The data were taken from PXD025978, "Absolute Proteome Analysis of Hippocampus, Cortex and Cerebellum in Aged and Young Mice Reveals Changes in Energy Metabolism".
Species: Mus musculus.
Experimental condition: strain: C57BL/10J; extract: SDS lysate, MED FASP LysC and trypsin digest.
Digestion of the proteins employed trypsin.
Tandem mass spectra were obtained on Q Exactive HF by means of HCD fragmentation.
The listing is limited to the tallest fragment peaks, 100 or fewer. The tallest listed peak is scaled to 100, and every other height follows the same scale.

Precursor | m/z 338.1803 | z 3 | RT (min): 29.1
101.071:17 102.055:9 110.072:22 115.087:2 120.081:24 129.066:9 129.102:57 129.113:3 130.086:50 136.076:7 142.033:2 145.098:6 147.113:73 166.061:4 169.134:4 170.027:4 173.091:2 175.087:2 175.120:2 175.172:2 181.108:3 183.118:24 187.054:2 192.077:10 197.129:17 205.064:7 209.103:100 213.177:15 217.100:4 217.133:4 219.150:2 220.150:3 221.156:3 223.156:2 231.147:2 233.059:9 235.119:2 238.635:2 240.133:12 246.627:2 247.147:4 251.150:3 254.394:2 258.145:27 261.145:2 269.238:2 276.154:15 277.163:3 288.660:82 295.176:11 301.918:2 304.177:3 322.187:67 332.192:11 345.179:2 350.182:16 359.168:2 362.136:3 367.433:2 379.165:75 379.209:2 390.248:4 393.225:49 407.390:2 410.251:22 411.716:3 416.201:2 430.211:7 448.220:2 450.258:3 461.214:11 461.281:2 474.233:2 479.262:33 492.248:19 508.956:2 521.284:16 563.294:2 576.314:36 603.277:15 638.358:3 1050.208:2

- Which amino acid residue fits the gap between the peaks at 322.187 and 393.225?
  The distance between the peaks is 71.038, which fits the residue mass of alanine (A), 71.037.

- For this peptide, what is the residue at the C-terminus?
  Lysine (K)

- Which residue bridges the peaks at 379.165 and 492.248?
  A difference of 113.083 is observed; it matches leucine or isoleucine (L/I), residue mass 113.084.

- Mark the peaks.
  - 147.11: y1 +K
- 276.15: y2 +E
- 379.17: y3 +C
- 492.25: y4 +L
- 246.63: y4²⁺
- 209.10: b2 +AH
- 322.19: b3 +I
- 393.23: b4 +A
- 521.28: b5 +Q
- 261.15: b5²⁺
- 129.10: y1-H2O
- 130.09: y1-NH3
- 258.15: y2-H2O
- 362.14: y3-NH3
- 474.23: y4-H2O
- 603.28: y5-NH3
- 304.18: b3-H2O
- 181.11: a2
- 205.06: CE-CO internal
- 217.10: LC internal
- 223.16: HI-CO internal
- 233.06: CE internal
- 251.15: HI internal
- 101.07: imm. Q
- 102.06: imm. E
- 110.07: imm. H

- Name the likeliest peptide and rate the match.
  1. AHIAQLCEK (confidence 99%)

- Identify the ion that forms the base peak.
  m/z 209.103: b2, the first 2 residues (AH), charge 1+.

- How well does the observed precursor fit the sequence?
  The expected m/z is 338.1797, making the error +1.9 ppm.

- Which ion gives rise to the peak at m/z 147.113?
  That's y1 at m/z 147.113, in other words the last residue (K), charge 1+.

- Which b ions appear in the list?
  b2, b3, b4 and b5.